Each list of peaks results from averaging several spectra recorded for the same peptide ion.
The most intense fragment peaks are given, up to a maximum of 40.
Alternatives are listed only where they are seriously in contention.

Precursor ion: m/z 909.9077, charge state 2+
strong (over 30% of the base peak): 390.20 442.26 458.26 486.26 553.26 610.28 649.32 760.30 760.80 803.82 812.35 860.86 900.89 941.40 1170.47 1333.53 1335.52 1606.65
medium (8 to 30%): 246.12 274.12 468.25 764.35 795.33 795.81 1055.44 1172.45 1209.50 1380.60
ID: VISWYDNEW(+15.99)GYSQR
Estimated probability: 99%
Formula: C83H111N21O26; Calculated monoisotopic mass: 1817.8009 Da; Explained intensity: 87%; From protein: Glyceraldehyde-3-phosphate dehydrogenase A, chloroplastic (GAPA, P09315); Location: 377-390; Taxon: Zea mays
Fragment matches: 246.12 -> int. SW-CO; 274.12 -> int. SW; 390.20 -> y3; 458.26 -> a4; 468.25 -> b4-H2O; 486.26 -> b4; 553.26 -> y4; 610.28 -> y5; 649.32 -> b5; 760.30 -> y11 2+; 760.80 -> y11 2+ isotope; 764.35 -> b6; 795.33 -> y6-NH3; 803.82 -> y12 2+; 812.35 -> y6; 900.89 -> parent-H2O 2+; 941.40 -> y7; 1055.44 -> y8; 1170.47 -> y9; 1209.50 -> b9; 1333.53 -> y10; 1606.65 -> y12

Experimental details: The sample was taken from Zea mays. Fragmentation mode: CID.